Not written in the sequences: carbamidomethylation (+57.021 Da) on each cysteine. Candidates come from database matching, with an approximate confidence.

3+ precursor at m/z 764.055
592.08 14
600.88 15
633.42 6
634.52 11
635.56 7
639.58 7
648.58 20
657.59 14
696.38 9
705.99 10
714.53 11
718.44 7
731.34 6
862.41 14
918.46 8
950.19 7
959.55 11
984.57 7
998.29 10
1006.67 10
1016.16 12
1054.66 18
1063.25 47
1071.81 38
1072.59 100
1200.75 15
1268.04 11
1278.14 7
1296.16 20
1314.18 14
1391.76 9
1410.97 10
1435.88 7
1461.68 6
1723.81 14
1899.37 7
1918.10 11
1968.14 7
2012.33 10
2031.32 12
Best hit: [+42.0106]-M[+15.9949]AELDQLPDESSSAKALVSLK 0.40
Marked peaks:
1071.81,b9
1200.75,b10
600.88,b10 2+
1461.68,b13
2031.32,b19
1072.59,b20 2+
2012.33,y19-H2O
1054.66,b9-NH3
592.08,b10-H2O 2+
718.44,a6

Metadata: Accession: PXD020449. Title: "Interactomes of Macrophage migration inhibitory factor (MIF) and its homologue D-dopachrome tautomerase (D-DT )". Organism(s): Mus musculus. Conditions of this sample: strain: NIH 3T3; material: fibroblast cell lysate; extract: streptavidin pull-down of biotinylated proteins, SDS-PAGE gel slices. Proteolysis was carried out with trypsin. Fragment masses are of low resolution, good to about 0.5 m/z.